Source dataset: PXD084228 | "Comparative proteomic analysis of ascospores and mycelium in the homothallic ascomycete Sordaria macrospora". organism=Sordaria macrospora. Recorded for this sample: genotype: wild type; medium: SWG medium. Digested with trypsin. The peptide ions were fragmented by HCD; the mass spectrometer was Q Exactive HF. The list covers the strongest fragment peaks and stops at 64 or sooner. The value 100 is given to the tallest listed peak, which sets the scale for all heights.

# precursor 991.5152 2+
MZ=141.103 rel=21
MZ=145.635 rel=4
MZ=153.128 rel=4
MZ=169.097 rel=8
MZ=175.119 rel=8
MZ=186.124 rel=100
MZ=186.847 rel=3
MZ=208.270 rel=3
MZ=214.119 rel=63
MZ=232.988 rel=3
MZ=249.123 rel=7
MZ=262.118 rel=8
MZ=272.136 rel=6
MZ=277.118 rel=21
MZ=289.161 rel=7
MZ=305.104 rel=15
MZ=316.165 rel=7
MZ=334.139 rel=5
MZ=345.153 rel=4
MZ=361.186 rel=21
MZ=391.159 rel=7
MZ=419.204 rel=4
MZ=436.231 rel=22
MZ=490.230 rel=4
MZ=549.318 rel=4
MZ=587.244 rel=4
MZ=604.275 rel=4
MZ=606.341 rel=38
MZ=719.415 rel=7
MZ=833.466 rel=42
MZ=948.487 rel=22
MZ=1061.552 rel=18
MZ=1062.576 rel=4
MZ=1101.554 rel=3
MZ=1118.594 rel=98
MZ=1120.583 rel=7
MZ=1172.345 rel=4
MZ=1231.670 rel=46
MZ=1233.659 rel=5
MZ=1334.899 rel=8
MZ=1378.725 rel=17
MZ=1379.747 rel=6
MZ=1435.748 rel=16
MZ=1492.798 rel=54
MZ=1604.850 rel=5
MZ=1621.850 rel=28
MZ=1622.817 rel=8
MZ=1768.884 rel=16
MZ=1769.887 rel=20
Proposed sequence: NVFEGGFLGLDNIGLFNR
Match confidence: secure
Bonds covered: 15 of 17; Protein: Mannosyl-oligosaccharide glucosidase (SMACR_02453, A0A8S8ZVH8); Position in protein: 549-566; Neutral mass: 1981.016 Da
Labelled peaks:
MZ=141.103 rel=21 ion=none
MZ=145.635 rel=4 ion=none
MZ=153.128 rel=4 ion=none
MZ=169.097 rel=8 ion=none
MZ=175.119 rel=8 ion=y1
MZ=186.124 rel=100 ion=a2
MZ=186.847 rel=3 ion=none
MZ=208.270 rel=3 ion=none
MZ=214.119 rel=63 ion=b2
MZ=232.988 rel=3 ion=none
MZ=249.123 rel=7 ion=int FE-CO
MZ=262.118 rel=8 ion=int FN
MZ=272.136 rel=6 ion=y2-NH3
MZ=277.118 rel=21 ion=int FE
MZ=289.161 rel=7 ion=y2
MZ=305.104 rel=15 ion=none
MZ=316.165 rel=7 ion=none
MZ=334.139 rel=5 ion=int FEG
MZ=345.153 rel=4 ion=none
MZ=361.186 rel=21 ion=b3
MZ=391.159 rel=7 ion=int FEGG
MZ=419.204 rel=4 ion=y3-NH3
MZ=436.231 rel=22 ion=y3
MZ=490.230 rel=4 ion=b4
MZ=549.318 rel=4 ion=y4
MZ=587.244 rel=4 ion=b6-NH3
MZ=604.275 rel=4 ion=b6
MZ=606.341 rel=38 ion=y5
MZ=719.415 rel=7 ion=y6
MZ=833.466 rel=42 ion=y7
MZ=948.487 rel=22 ion=y8
MZ=1061.552 rel=18 ion=none
MZ=1062.576 rel=4 ion=none
MZ=1101.554 rel=3 ion=y10-NH3
MZ=1118.594 rel=98 ion=y10
MZ=1120.583 rel=7 ion=none
MZ=1172.345 rel=4 ion=none
MZ=1231.670 rel=46 ion=y11
MZ=1233.659 rel=5 ion=none
MZ=1334.899 rel=8 ion=none
MZ=1378.725 rel=17 ion=y12
MZ=1379.747 rel=6 ion=none
MZ=1435.748 rel=16 ion=y13
MZ=1492.798 rel=54 ion=y14
MZ=1604.850 rel=5 ion=none
MZ=1621.850 rel=28 ion=y15
MZ=1622.817 rel=8 ion=none
MZ=1768.884 rel=16 ion=y16
MZ=1769.887 rel=20 ion=y16 isotope